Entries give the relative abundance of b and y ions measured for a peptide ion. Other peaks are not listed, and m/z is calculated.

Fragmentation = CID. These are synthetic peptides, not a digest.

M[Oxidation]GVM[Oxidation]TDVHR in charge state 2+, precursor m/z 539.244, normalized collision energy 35
* m_z=175.119 int=0.143 assignment=y1
* m_z=205.064 int=0.162 assignment=b2
* m_z=263.640 int=0.002 assignment=y4^2+
* m_z=304.133 int=0.500 assignment=b3
* m_z=312.178 int=0.325 assignment=y2
* m_z=314.164 int=0.004 assignment=y5^2+
* m_z=387.682 int=0.170 assignment=y6^2+
* m_z=411.246 int=0.387 assignment=y3
* m_z=437.216 int=0.221 assignment=y7^2+
* m_z=451.168 int=0.172 assignment=b4
* m_z=452.189 int=0.037 assignment=b8^2+
* m_z=465.727 int=0.110 assignment=y8^2+
* m_z=526.273 int=0.208 assignment=y4
* m_z=552.216 int=0.017 assignment=b5
* m_z=627.321 int=0.576 assignment=y5
* m_z=667.243 int=0.199 assignment=b6
* m_z=766.311 int=0.085 assignment=b7
* m_z=774.356 int=1.000 assignment=y6
* m_z=873.425 int=0.086 assignment=y7
* m_z=903.370 int=0.269 assignment=b8
* m_z=930.446 int=0.071 assignment=y8

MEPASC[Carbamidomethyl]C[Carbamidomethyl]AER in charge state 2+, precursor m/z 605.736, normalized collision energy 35
* m_z=175.119 int=0.005 assignment=y1
* m_z=261.090 int=0.051 assignment=b2
* m_z=304.162 int=0.012 assignment=y2
* m_z=348.134 int=0.001 assignment=y5^2+
* m_z=358.143 int=0.004 assignment=b3
* m_z=375.199 int=0.005 assignment=y3
* m_z=427.168 int=0.002 assignment=y7^2+
* m_z=429.180 int=0.008 assignment=b4
* m_z=475.695 int=1.000 assignment=y8^2+
* m_z=516.212 int=0.007 assignment=b5
* m_z=535.229 int=0.012 assignment=y4
* m_z=540.216 int=0.011 assignment=y9^2+
* m_z=676.243 int=0.006 assignment=b6
* m_z=695.260 int=0.013 assignment=y5
* m_z=782.292 int=0.027 assignment=y6
* m_z=836.274 int=0.009 assignment=b7
* m_z=853.329 int=0.007 assignment=y7
* m_z=907.311 int=0.004 assignment=b8
* m_z=950.382 int=0.175 assignment=y8
* m_z=1036.353 int=0.009 assignment=b9
* m_z=1079.424 int=0.001 assignment=y9

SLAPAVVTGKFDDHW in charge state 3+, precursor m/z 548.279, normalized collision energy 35
* m_z=171.582 int=0.001 assignment=y2^2+
* m_z=201.123 int=0.078 assignment=b2
* m_z=205.097 int=0.001 assignment=y1
* m_z=229.095 int=0.001 assignment=y3^2+
* m_z=272.160 int=0.055 assignment=b3
* m_z=342.156 int=0.003 assignment=y2
* m_z=360.143 int=0.001 assignment=y5^2+
* m_z=369.213 int=0.002 assignment=b4
* m_z=424.190 int=0.001 assignment=y6^2+
* m_z=440.250 int=0.001 assignment=b5
* m_z=452.701 int=0.002 assignment=y7^2+
* m_z=457.183 int=0.005 assignment=y3
* m_z=462.779 int=0.001 assignment=b10^2+
* m_z=503.225 int=0.003 assignment=y8^2+
* m_z=536.313 int=0.012 assignment=b11^2+
* m_z=539.319 int=0.011 assignment=b6
* m_z=552.759 int=0.001 assignment=y9^2+
* m_z=572.210 int=0.001 assignment=y4
* m_z=602.293 int=0.004 assignment=y10^2+
* m_z=637.812 int=0.011 assignment=y11^2+
* m_z=651.340 int=0.001 assignment=b13^2+
* m_z=686.338 int=0.611 assignment=y12^2+
* m_z=719.278 int=0.002 assignment=y5
* m_z=719.870 int=0.007 assignment=b14^2+
* m_z=721.857 int=1.000 assignment=y13^2+
* m_z=739.435 int=0.001 assignment=b8
* m_z=778.399 int=0.006 assignment=y14^2+
* m_z=796.456 int=0.001 assignment=b9
* m_z=847.373 int=0.001 assignment=y6
* m_z=904.395 int=0.001 assignment=y7
* m_z=924.551 int=0.001 assignment=b10
* m_z=1005.442 int=0.001 assignment=y8
* m_z=1104.511 int=0.001 assignment=y9

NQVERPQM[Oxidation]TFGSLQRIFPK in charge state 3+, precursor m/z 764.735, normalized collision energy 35
* m_z=243.109 int=0.022 assignment=b2
* m_z=244.166 int=0.051 assignment=y2
* m_z=314.164 int=0.004 assignment=b5^2+
* m_z=342.177 int=0.021 assignment=b3
* m_z=391.234 int=0.030 assignment=y3
* m_z=451.285 int=0.013 assignment=y7^2+
* m_z=471.220 int=0.017 assignment=b4
* m_z=494.801 int=0.015 assignment=y8^2+
* m_z=500.237 int=0.028 assignment=b8^2+
* m_z=504.318 int=0.018 assignment=y4
* m_z=523.311 int=0.025 assignment=y9^2+
* m_z=550.761 int=0.046 assignment=b9^2+
* m_z=596.846 int=0.040 assignment=y10^2+
* m_z=624.296 int=0.031 assignment=b10^2+
* m_z=627.321 int=0.046 assignment=b5
* m_z=647.369 int=0.040 assignment=y11^2+
* m_z=652.806 int=0.051 assignment=b11^2+
* m_z=660.419 int=0.059 assignment=y5
* m_z=696.322 int=0.037 assignment=b12^2+
* m_z=720.887 int=0.076 assignment=y12^2+
* m_z=724.374 int=0.044 assignment=b6
* m_z=752.864 int=0.191 assignment=b13^2+
* m_z=784.916 int=0.016 assignment=y13^2+
* m_z=788.478 int=0.054 assignment=y6
* m_z=816.894 int=0.030 assignment=b14^2+
* m_z=833.443 int=0.047 assignment=y14^2+
* m_z=852.432 int=0.028 assignment=b7
* m_z=894.944 int=0.066 assignment=b15^2+
* m_z=901.562 int=0.057 assignment=y7
* m_z=911.493 int=0.115 assignment=y15^2+
* m_z=951.486 int=0.107 assignment=b16^2+
* m_z=976.015 int=0.124 assignment=y16^2+
* m_z=988.594 int=0.048 assignment=y8
* m_z=999.468 int=0.028 assignment=b8
* m_z=1025.549 int=1.000 assignment=y17^2+
* m_z=1045.615 int=0.101 assignment=y9
* m_z=1073.547 int=0.038 assignment=b18^2+
* m_z=1089.578 int=0.021 assignment=y18^2+
* m_z=1100.515 int=0.017 assignment=b9
* m_z=1192.684 int=0.021 assignment=y10
* m_z=1247.584 int=0.009 assignment=b10
* m_z=1293.731 int=0.005 assignment=y11
* m_z=1304.605 int=0.004 assignment=b11
* m_z=1391.637 int=0.003 assignment=b12
* m_z=1504.721 int=0.003 assignment=b13

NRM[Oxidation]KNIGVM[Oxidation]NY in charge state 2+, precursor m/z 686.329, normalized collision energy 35
* m_z=271.151 int=0.132 assignment=b2
* m_z=296.124 int=0.123 assignment=y2
* m_z=387.208 int=0.020 assignment=b6^2+
* m_z=415.719 int=0.020 assignment=b7^2+
* m_z=418.187 int=0.167 assignment=b3
* m_z=443.159 int=0.662 assignment=y3
* m_z=465.253 int=0.163 assignment=b8^2+
* m_z=538.771 int=0.416 assignment=b9^2+
* m_z=542.228 int=0.076 assignment=y4
* m_z=546.282 int=0.630 assignment=b4
* m_z=551.257 int=0.061 assignment=y9^2+
* m_z=595.792 int=0.835 assignment=b10^2+
* m_z=599.249 int=0.248 assignment=y5
* m_z=629.308 int=0.086 assignment=y10^2+
* m_z=660.325 int=0.619 assignment=b5
* m_z=712.333 int=0.294 assignment=y6
* m_z=773.409 int=1.000 assignment=b6
* m_z=826.376 int=0.260 assignment=y7
* m_z=830.430 int=0.182 assignment=b7
* m_z=929.499 int=0.996 assignment=b8
* m_z=954.471 int=0.075 assignment=y8
* m_z=1076.534 int=0.113 assignment=b9
* m_z=1101.507 int=0.066 assignment=y9
* m_z=1190.577 int=0.006 assignment=b10

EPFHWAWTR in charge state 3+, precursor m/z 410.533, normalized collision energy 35
* m_z=138.587 int=0.001 assignment=y2^2+
* m_z=175.119 int=0.010 assignment=y1
* m_z=227.103 int=0.001 assignment=b2
* m_z=231.627 int=0.181 assignment=y3^2+
* m_z=256.119 int=0.001 assignment=b4^2+
* m_z=267.145 int=0.014 assignment=y4^2+
* m_z=276.167 int=0.162 assignment=y2
* m_z=360.185 int=0.033 assignment=y5^2+
* m_z=374.171 int=0.005 assignment=b3
* m_z=428.714 int=0.147 assignment=y6^2+
* m_z=462.246 int=1.000 assignment=y3
* m_z=502.248 int=0.071 assignment=y7^2+
* m_z=511.230 int=0.003 assignment=b4
* m_z=528.240 int=0.001 assignment=b8^2+
* m_z=533.283 int=0.032 assignment=y4
* m_z=697.309 int=0.001 assignment=b5
* m_z=768.346 int=0.001 assignment=b6
* m_z=954.426 int=0.001 assignment=b7